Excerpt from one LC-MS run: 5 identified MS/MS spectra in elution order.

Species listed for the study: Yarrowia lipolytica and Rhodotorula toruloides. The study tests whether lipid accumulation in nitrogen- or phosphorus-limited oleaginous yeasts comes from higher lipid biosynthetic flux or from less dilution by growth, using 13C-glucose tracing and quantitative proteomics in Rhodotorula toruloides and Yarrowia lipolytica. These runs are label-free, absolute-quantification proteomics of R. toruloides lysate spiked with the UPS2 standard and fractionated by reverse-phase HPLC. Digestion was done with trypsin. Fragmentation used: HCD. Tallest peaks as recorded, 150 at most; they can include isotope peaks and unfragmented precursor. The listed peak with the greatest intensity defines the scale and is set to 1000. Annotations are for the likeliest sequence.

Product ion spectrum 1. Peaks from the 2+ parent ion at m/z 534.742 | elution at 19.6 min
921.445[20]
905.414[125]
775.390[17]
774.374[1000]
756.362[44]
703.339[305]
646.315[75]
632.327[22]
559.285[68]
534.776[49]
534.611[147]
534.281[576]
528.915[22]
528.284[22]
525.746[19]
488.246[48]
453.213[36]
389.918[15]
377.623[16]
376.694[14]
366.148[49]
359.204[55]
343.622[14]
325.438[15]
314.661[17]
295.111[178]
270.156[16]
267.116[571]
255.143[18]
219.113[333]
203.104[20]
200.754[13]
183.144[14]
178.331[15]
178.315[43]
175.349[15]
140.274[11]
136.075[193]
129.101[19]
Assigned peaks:
y8+: 774.37
a2+: 267.12
y7+: 703.34
Y immonium: 136.08
b2+: 295.11
y9+: 905.41
y6+: 646.32
y5+: 559.29
y3+: 359.20
b3+: 366.15
y4+: 488.25
y8-H2O+: 756.36
y9++: 453.21
y2-NH3+: 255.14
Best match: YMAGSAESPR (confidence 0.99)
Molecular formula: C44H69N13O16S
Intensity explained: 65%
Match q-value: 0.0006

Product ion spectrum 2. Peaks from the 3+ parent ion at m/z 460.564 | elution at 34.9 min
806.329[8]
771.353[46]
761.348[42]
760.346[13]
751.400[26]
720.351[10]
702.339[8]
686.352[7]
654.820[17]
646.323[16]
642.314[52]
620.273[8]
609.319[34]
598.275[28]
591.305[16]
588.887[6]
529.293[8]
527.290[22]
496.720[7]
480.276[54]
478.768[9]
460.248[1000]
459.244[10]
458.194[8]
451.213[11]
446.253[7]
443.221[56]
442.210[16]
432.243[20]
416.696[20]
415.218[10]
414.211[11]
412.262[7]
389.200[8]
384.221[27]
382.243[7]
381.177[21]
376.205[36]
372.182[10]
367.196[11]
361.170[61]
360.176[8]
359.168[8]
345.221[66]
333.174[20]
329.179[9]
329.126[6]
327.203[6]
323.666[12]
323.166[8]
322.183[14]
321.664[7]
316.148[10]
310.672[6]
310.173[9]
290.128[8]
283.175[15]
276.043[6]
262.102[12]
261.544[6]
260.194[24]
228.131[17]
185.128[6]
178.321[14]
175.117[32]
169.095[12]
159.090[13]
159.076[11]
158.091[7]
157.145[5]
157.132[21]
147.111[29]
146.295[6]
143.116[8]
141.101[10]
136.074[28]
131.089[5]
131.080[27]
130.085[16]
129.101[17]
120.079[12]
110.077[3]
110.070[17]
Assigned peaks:
y6-NH3++: 361.17
y4+: 480.28
b6+: 642.31
b7+: 771.35
y5+: 609.32
y1+: 147.11
Y immonium: 136.07
y10++: 598.28
y2+: 260.19
b5+: 527.29
a2+: 157.13
y1-H2O+: 129.10
y11++: 654.82
y5-H2O+: 591.31
y1-NH3+: 130.09
y6-H2O+: 720.35
internal RADD: 458.19
b6++: 321.66
b4+: 412.26
b2+: 185.13
Best match: ALRADDEEGYLK (confidence 0.99)
Molecular formula: C59H94N16O22
Intensity explained: 21%
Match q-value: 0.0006

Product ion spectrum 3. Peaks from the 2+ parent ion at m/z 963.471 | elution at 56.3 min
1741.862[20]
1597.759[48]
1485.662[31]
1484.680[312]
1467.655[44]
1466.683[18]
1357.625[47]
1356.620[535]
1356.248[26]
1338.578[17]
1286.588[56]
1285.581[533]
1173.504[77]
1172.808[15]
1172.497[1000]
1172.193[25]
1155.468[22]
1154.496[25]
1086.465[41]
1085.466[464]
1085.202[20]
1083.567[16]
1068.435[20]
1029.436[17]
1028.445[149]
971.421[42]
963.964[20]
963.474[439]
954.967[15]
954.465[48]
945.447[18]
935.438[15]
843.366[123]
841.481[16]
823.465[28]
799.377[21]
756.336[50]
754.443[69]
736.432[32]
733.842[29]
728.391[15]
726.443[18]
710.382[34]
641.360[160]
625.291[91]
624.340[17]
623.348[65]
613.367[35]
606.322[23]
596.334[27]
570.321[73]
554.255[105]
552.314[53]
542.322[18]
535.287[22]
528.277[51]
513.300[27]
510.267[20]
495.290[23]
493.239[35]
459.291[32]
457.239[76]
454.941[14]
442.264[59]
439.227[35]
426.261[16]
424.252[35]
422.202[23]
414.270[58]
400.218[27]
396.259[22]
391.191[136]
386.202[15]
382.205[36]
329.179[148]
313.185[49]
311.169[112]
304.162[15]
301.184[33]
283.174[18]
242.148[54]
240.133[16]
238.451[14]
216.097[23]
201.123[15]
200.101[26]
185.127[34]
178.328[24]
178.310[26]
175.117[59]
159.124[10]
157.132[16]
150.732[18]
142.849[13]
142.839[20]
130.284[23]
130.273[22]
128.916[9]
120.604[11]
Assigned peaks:
y11+: 1172.50
y13+: 1356.62
y12+: 1285.58
y10+: 1085.47
precursor++: 963.47
y14+: 1484.68
b7+: 641.36
y9+: 1028.45
b4+: 329.18
y3+: 391.19
y7+: 843.37
b4-H2O+: 311.17
y4+: 554.26
y5+: 625.29
y11+ 13C: 1173.50
b6+: 570.32
b8+: 754.44
b7-H2O+: 623.35
b5+: 442.26
y1+: 175.12
a5+: 414.27
y12+ 13C: 1286.59
b3+: 242.15
b6-H2O+: 552.31
y6+: 756.34
internal LQA: 313.19
precursor-H2O++: 954.47
y15+: 1597.76
y13+ 13C: 1357.63
y14-NH3+: 1467.66
y8+: 971.42
y10+ 13C: 1086.47
a7+: 613.37
b5-H2O+: 424.25
b2+: 185.13
a4+: 301.18
b8-H2O+: 736.43
y14-H2O++: 733.84
b9-H2O+: 823.47
internal SLQA: 400.22
internal QA: 200.10
y11-H2O+: 1154.50
internal QS: 216.10
y11-NH3+: 1155.47
y15++: 799.38
y10-NH3+: 1068.44
y14-H2O+: 1466.68
b7-NH3+: 624.34
b9+: 841.48
b12+: 1083.57
a2+: 157.13
internal GSLQ: 386.20
y2+: 304.16
internal SL: 201.12
precursor-H2O++ 13C: 954.97
Best match: IAGSLQALSGGQSMAYSER (confidence 0.99)
Molecular formula: C80H132N24O29S
Intensity explained: 85%
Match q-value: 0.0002

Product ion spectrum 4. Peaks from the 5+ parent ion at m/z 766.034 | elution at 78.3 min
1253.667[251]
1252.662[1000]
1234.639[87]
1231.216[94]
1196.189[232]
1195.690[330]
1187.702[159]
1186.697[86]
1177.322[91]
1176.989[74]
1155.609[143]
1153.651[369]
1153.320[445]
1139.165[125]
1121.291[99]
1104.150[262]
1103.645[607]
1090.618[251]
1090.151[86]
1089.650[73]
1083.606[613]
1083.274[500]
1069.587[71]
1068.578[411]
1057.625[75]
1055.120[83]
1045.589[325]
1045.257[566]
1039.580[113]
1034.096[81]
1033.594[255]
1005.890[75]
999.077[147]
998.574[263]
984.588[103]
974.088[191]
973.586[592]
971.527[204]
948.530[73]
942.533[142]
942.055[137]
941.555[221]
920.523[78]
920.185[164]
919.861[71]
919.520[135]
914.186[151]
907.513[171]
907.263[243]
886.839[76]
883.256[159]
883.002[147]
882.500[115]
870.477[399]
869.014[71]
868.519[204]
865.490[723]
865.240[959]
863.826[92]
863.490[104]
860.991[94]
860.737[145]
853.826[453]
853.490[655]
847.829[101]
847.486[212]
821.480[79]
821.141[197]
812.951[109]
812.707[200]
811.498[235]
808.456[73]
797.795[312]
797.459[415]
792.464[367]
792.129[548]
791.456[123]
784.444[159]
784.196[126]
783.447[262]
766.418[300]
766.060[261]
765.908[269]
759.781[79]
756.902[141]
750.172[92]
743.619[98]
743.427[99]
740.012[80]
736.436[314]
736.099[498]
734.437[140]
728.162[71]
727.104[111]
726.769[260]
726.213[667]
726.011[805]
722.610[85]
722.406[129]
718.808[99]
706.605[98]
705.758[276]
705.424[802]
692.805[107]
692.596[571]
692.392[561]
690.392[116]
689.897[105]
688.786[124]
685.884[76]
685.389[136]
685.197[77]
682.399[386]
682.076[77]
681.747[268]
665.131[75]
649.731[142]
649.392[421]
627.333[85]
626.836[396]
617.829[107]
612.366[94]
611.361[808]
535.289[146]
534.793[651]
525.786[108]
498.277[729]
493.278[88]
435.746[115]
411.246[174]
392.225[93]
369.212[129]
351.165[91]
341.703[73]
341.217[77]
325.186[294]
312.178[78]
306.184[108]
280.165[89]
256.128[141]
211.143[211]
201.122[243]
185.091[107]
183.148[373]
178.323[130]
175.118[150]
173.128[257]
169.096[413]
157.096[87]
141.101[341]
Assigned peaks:
y12+: 1252.66
y5+: 611.36
y34^5: 726.01
y4+: 498.28
y34^5 13C: 726.21
y10++: 534.79
y30+++ 13C: 1083.61
y29+++: 1045.26
y30+++: 1083.27
y32+++: 1153.32
y10+: 1068.58
y8+: 870.48
y12++: 626.84
y6+: 682.40
y32+++ 13C: 1153.65
y29+++ 13C: 1045.59
internal PIN: 325.19
y7+: 783.45
a2+: 173.13
y12+ 13C: 1253.67
b2+: 201.12
y9+: 971.53
y3+: 411.25
y7+ 13C: 784.44
y1+: 175.12
y11+: 1155.61
internal SPA: 256.13
b4+: 369.21
y8++: 435.75
y5++: 306.18
y10-H2O++: 525.79
y12-H2O++: 617.83
y33^5: 706.61
y5+ 13C: 612.37
y7++: 392.23
y33+++ 13C: 1177.32
b3-H2O+: 280.17
internal PAPIN: 493.28
y12++ 13C: 627.33
y2+: 312.18
a4+: 341.22
y33+++: 1176.99
y6++: 341.70
y10+ 13C: 1069.59
Best match: LSPAPINPSALPVRPLRPLPINPYPSPTSTAISVHR (confidence 0.90)
Molecular formula: C175H285N49O47
Intensity explained: 37%
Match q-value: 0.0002

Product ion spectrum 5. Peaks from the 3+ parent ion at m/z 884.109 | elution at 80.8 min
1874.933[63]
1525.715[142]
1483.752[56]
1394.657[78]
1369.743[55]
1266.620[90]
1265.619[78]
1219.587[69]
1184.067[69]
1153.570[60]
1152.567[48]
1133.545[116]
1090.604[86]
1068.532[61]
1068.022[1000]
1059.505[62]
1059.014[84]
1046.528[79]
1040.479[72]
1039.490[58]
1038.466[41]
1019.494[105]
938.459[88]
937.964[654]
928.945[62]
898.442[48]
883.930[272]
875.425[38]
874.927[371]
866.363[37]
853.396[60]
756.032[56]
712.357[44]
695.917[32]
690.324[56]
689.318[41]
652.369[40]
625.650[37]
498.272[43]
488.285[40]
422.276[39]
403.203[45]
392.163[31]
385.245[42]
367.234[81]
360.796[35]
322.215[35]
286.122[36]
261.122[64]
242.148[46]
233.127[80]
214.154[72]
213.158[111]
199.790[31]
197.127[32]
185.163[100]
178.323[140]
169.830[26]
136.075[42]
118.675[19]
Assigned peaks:
y19++: 1068.02
y17++: 937.96
y20++: 1133.55
b2+: 213.16
y18++: 1019.49
a2+: 185.16
y17++ 13C: 938.46
y19-H2O++: 1059.01
b4-H2O+: 367.23
internal PY-CO: 233.13
y21++: 1184.07
y22++: 1219.59
internal PY: 261.12
y17+: 1874.93
y19++ 13C: 1068.53
b21++: 1152.57
b5-H2O+: 498.27
b4+: 385.25
Y immonium: 136.08
y6+: 652.37
internal MPY: 392.16
Best match: VLATMPYPYM(ox)NGSLHLGHGFTISK (confidence 0.90)
Molecular formula: C121H184N30O33S2
Intensity explained: 52%
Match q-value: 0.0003